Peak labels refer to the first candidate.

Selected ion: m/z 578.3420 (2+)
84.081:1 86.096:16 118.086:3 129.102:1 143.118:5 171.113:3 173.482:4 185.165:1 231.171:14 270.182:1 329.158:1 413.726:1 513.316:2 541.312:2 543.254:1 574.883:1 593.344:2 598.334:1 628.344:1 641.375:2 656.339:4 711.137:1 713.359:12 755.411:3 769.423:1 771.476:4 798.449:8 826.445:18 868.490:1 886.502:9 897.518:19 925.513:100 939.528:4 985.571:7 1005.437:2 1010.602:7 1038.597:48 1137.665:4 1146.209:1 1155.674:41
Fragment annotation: {"y1 +V": 118.086, "y2 +I": 231.171, "y7": 771.476, "y8 +D": 886.502, "y9 +V": 985.571, "b2 +GL": 171.113, "b3 +V": 270.182, "b6 +DGR": 598.334, "b7 +D": 713.359, "b8 +L": 826.445, "b8²⁺": 413.726, "b9 +V": 925.513, "b10 +I": 1038.597, "y8-H2O": 868.490, "a2": 143.118, "a8": 798.449, "a9": 897.518, "a10": 1010.602, "p": 1155.674, "int(DGR)": 329.158, "Imm-L/I": 86.096}
Interpretation: GLVDGRDLVIV
How sure: 0.98
Modified residues: none
Formula: C51H90N14O16
Theoretical neutral mass: 1154.6659 Da
Precursor error: +3.0 ppm
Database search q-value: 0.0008
Organism: Homo sapiens

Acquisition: The sample comes from Homo sapiens. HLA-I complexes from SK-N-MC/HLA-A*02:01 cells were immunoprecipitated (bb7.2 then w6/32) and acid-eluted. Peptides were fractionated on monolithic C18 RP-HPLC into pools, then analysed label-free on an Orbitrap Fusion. Sample details: run type: fraction series; strain: SK-N-MC expressing HLA-A*02:01; material: cells; health: Ewing sarcoma; treatment: untreated; extract: HLA class I peptides (bb7.2 immunoprecipitation); fraction: 7. The peptides were analyzed without enzymatic digestion. What were the spectra measured on? Orbitrap Fusion.